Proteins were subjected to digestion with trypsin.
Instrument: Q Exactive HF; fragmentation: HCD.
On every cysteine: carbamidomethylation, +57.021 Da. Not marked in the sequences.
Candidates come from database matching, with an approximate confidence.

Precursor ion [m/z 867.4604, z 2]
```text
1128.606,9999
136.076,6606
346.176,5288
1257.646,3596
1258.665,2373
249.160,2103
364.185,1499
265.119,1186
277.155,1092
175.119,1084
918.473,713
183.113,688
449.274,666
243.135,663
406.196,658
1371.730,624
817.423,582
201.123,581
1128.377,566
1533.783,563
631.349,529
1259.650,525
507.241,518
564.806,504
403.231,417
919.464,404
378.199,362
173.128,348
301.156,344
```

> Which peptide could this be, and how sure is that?
* VTYIEPITWEVVER (confidence 0.99)

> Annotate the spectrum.
1128.61  y9
136.08  imm Y
346.18  b3-H2O
1257.65  y10
249.16  internal YI-CO
364.19  b3
265.12  internal TY
277.16  internal YI
175.12  y1
918.47  y7
183.11  b2-H2O
243.14  internal IE
406.20  internal YIE
817.42  y6
201.12  b2
1533.78  y12
631.35  y5
564.81  y9^2
403.23  y3
378.20  internal TYI
173.13  a2

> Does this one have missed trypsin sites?
None.